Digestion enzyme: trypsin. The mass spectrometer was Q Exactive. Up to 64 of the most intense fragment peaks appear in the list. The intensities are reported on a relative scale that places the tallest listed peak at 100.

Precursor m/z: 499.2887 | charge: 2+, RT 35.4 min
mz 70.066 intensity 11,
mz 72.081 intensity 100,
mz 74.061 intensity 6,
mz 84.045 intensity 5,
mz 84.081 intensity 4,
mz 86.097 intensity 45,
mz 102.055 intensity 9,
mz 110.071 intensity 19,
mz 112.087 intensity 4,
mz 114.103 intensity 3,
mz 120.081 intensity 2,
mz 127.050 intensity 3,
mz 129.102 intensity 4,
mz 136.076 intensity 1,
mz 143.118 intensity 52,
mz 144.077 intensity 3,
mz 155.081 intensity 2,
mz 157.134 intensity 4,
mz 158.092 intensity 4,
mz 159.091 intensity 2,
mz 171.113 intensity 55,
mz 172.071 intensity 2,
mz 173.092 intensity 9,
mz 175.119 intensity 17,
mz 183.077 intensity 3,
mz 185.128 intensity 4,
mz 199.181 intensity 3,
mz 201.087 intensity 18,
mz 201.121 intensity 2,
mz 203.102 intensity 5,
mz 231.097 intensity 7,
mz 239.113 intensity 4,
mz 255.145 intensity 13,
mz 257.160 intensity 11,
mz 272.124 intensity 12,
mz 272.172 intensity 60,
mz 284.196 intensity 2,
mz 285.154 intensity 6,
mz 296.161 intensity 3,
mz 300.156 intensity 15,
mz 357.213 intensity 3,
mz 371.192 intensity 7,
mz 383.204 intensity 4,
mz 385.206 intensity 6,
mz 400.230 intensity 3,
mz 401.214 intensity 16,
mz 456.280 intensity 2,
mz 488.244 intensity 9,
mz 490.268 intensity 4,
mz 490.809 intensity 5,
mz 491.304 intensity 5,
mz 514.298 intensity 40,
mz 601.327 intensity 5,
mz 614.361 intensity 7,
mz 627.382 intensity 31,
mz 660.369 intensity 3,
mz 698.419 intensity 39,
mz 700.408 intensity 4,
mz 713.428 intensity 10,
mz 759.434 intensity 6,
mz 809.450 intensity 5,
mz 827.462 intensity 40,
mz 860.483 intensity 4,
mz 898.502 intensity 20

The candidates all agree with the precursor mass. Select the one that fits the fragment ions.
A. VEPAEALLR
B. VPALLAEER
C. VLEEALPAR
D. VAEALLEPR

Option: D; peptide: VAEALLEPR.

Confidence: 0.99
Annotated peaks: {"y1+ +R": 175.119, "y2+ +P": 272.172, "y3+ +E": 401.214, "y4+ +L": 514.298, "y5+ +L": 627.382, "y6+ +A": 698.419, "y7+ +E": 827.462, "y8+ +A": 898.502, "b2+ +VA": 171.113, "b3+ +E": 300.156, "b4+ +A": 371.192, "y1-NH3+": 158.092, "y2-NH3+": 255.145, "y3-H2O+": 383.204, "y7-H2O+": 809.450, "a2+": 143.118, "internal AL-CO": 157.134, "internal AE-CO": 173.092, "internal AE-H2O": 183.077, "internal AL": 185.128, "internal AE": 201.087, "internal AEA": 272.124, "internal AEAL": 385.206, "P immonium": 70.066, "V immonium": 72.081, "E-H2O immonium": 84.045, "L/I immonium": 86.097, "E immonium": 102.055, "R-NH3 immonium": 112.087}